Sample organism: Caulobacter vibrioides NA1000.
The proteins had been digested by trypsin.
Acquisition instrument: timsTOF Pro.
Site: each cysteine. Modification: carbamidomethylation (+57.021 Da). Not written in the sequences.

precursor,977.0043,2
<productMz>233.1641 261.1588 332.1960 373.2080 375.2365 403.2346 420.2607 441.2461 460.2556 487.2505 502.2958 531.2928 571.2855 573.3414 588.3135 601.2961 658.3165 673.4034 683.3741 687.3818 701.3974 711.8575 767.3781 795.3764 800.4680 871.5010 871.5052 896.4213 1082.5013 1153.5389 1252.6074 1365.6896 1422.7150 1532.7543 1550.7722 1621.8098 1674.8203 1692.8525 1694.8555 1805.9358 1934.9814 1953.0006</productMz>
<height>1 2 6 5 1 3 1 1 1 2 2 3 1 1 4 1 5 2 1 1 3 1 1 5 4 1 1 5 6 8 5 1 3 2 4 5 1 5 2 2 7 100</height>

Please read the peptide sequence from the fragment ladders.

The precursor at m/z 977.0043 with charge 2+ has a neutral mass of 1951.994 Da.

y ladder as read from the C-terminus, with water plus a proton (19.018) as the base:
y(n) 373.2080: +354.1902 = a gap of unknown composition
y(n) 487.2505: +114.0425 = N
y(n) 601.2961: +114.0456 = N
y(n) 658.3165: +57.0204 = G
y(n) 795.3764: +137.0599 = H
y(n) 896.4213: +101.0449 = T
y(n) 1082.5013: +186.0800 = W
y(n) 1153.5389: +71.0376 = A
y(n) 1252.6074: +99.0685 = V
y(n) 1365.6896: +113.0822 = L/I
y(n) 1422.7150: +57.0254 = G
y(n) 1550.7722: +128.0572 = Q
y(n) 1621.8098: +71.0376 = A
y(n) 1692.8525: +71.0427 = A
y(n) 1805.9358: +113.0833 = L/I
From the final y ion to the whole peptide (MH+): 147.07 = F

Series: b; read from: N-terminus; start: a proton (1.007):
b2 261.1588: +260.1515 = tentatively F + L/I, order unknown
b3 332.1960: +71.0372 = A
b4 403.2346: +71.0386 = A
b5 531.2928: +128.0582 = Q
b6 588.3135: +57.0207 = G
b7 701.3974: +113.0839 = L/I
b8 800.4680: +99.0706 = V
b9 871.5052: +71.0372 = A

Partial sequence: FLAAQGLVAWTHGNN<354.1902>. Mass does not tell L from I, so L stands for either.

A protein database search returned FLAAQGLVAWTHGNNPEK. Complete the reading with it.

354.1902 Da is PEK, whose residues add up to 354.190.
The peptide's calculated mass is 1951.990 Da.

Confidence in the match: 99%
Peak annotations:
373.2080: y3
487.2505: y4
601.2961: y5
658.3165: y6
795.3764: y7
896.4213: y8
1082.5013: y9
1153.5389: y10
1252.6074: y11
1365.6896: y12
1422.7150: y13
711.8575: y13²⁺
1550.7722: y14
1621.8098: y15
1692.8525: y16
1805.9358: y17
261.1588: b2
332.1960: b3
403.2346: b4
531.2928: b5
588.3135: b6
701.3974: b7
800.4680: b8
871.5052: b9
1532.7543: y14-H2O
767.3781: y14-NH3²⁺
571.2855: b6-NH3
233.1641: a2
375.2365: a4
673.4034: a7
1953.0006: precursor